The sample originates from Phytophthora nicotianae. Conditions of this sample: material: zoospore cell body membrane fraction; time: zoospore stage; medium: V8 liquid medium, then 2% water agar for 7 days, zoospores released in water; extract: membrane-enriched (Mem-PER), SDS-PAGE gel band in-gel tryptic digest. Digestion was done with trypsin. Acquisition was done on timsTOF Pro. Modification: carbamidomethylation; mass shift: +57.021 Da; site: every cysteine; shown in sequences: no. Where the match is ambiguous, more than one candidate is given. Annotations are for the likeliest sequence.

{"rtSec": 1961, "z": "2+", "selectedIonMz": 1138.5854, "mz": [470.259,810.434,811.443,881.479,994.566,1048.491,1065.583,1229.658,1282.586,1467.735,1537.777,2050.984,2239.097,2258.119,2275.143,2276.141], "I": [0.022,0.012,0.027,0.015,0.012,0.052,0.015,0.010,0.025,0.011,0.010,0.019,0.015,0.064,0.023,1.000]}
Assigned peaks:
| m/z | ion |
|---|---|
| 1048.49 | y(11) |
| 1282.59 | y(13) +AY |
| 1537.78 | y(16) +AAL |
| 470.26 | b(4) |
| 810.43 | b(8) |
| 881.48 | b(9) +A |
| 994.57 | b(10) +L |
| 1065.58 | b(11) +A |
| 2276.14 | precursor |
Sequence: IINEPTAAALAYGLDTNAGTDGK [0.90]
PTMs: none; Elemental formula: C98H158N26O36; Monoisotopic mass: 2275.1332 Da; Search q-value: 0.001; Precursor neutral mass: 2275.156 Da